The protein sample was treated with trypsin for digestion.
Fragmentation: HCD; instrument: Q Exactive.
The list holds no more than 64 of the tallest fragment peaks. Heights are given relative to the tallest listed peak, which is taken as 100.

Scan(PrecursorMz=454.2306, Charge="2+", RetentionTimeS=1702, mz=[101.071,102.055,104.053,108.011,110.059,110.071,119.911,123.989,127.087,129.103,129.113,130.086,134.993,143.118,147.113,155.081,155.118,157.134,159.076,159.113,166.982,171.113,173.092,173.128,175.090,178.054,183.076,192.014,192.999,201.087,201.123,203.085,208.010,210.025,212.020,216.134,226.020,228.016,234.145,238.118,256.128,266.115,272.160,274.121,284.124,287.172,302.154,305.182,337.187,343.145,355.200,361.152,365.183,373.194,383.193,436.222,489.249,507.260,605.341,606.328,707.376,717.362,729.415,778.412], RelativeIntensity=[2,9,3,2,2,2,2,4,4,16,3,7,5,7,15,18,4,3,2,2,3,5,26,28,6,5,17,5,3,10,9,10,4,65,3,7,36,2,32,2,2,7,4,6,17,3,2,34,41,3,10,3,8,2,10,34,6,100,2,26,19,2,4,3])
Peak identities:
147.113: y1 +K
234.145: y2 +S
305.182: y3 +A
436.222: y4 +M
507.260: y5 +A
606.328: y6 +V
707.376: y7 +T
778.412: y8 +A
201.087: b2 +EA
129.103: y1-H2O
130.086: y1-NH3
216.134: y2-H2O
287.172: y3-H2O
489.249: y5-H2O
183.076: b2-H2O
284.124: b3-H2O
383.193: b4-H2O
102.055: a1
173.092: a2
143.118: VA-CO internal
159.076: AS internal
171.113: VA internal
173.128: TV-CO internal
175.090: AM-CO internal
201.123: TV internal
203.085: AM internal
272.160: ATV internal
274.121: AMA internal
302.154: VAM internal
361.152: AMAS internal
373.194: VAMA internal
104.053: M immonium
Peptide: EATVAMASK - secure, 99%
PTMs: none
Elemental formula: C37H66N10O14S
Mass error: -1.6 ppm
Bond coverage: 8 of 8
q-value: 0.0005
Precursor neutral mass: 906.447 Da